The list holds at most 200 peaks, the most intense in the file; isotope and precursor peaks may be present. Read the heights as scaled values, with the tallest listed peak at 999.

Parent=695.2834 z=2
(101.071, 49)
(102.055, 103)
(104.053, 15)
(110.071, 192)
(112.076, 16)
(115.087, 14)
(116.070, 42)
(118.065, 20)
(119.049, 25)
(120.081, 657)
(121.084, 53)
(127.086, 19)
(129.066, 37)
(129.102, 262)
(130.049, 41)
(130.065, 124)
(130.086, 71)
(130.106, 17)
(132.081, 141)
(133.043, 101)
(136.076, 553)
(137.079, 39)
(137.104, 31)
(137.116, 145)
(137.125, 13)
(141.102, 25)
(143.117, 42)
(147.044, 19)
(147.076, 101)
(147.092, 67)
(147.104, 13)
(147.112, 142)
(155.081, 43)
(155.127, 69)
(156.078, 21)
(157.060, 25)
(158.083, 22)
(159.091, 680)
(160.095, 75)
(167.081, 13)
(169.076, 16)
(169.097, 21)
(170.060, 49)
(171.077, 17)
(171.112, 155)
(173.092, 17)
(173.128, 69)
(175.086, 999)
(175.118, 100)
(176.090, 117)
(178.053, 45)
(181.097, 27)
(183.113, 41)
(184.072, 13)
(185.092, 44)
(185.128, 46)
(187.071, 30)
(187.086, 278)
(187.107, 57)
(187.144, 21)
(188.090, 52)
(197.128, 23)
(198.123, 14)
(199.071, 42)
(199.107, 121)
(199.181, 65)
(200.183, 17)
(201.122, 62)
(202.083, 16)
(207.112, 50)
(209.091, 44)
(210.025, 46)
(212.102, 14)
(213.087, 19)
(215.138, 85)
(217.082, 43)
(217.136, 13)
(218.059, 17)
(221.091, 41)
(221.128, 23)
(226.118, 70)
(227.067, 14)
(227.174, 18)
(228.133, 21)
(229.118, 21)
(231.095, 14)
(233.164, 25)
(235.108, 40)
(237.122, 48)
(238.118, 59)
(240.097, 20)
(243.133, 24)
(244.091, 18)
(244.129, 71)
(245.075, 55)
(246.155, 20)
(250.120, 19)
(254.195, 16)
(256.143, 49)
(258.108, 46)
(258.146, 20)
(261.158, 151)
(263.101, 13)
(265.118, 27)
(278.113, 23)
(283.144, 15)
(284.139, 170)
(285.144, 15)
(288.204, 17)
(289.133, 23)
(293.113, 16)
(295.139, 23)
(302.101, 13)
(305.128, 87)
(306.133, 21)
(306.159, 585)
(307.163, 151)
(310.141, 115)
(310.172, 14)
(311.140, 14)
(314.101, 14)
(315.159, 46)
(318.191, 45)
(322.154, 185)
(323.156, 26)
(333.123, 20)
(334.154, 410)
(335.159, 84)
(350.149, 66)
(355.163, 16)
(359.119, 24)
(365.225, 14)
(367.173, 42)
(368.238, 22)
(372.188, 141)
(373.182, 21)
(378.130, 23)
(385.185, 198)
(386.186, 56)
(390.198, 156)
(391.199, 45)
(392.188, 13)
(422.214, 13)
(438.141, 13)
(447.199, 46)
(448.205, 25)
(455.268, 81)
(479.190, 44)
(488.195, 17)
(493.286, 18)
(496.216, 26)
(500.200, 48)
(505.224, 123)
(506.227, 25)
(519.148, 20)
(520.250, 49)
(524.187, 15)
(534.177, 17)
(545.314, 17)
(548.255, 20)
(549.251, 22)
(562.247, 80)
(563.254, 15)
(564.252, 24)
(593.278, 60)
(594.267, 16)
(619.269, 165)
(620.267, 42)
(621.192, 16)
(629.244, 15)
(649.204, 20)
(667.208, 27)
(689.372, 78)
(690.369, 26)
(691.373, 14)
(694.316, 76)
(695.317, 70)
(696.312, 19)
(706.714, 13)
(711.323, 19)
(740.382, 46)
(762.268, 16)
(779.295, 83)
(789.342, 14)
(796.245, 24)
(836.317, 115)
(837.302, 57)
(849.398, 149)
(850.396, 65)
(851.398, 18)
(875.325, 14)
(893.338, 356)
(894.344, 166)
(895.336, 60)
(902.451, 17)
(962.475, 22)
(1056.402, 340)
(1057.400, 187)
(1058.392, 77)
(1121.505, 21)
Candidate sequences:
  FWYGGC[Carbamidomethyl]GGN[Deamidated]ENK	0.99
Modifications: carbamidomethylation on C6 and deamidation on N9 | Chemical formula: C61H80N16O20S | Monoisotopic mass: 1388.5456 Da | Intensity explained: 49% | Protein match: Collagen alpha-3(VI) chain (COL6A3, P12111) | Organism: Homo sapiens | Order taken from the database: F1-W2
Peak identities:
Imm-W	159.091
Imm-F	120.081
a2	306.159
Imm-Y	136.076
b2	334.154
y9	893.338
y10	1056.402
y1-18	129.102
y10 iso1	1057.400
internal WY-28	322.154
y9 iso1	894.344
y6	619.269
y3	390.198
a2 iso1	307.163
y2	261.158
y1	147.112
y3-18	372.188
y4	505.224
y8	836.317
y6^2	310.141
Imm-E	102.055
Imm-C(cam)	133.043
b2 iso1	335.159
y7	779.295
y5	562.247
Imm-W iso1	160.095
y2-17	244.129
y1-17	130.086
internal WY	350.149
internal N[Deamidated]E	245.075
Imm-F iso1	121.084
y3 iso1	391.199
internal N[Deamidated]E-28	217.082
y6 iso1	620.267
internal YG	221.091
Imm-Y iso1	137.079
internal WY-28 iso1	323.156
y4 iso1	506.227
internal N[Deamidated]EN	359.119
internal YGG	278.113
internal EN	244.091
y4-17	488.195
internal GC[Carbamidomethyl]	218.059
y7-17	762.268
y5 iso1	563.254
internal N[Deamidated]E-18	227.067
y9-18	875.325
internal YGGC[Carbamidomethyl]	438.141

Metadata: Sampled organism(s): Homo sapiens. The sample: material: breast tumour tissue (FFPE) spiked with super-SILAC mix. Protease used: trypsin. Which fragmentation method? HCD.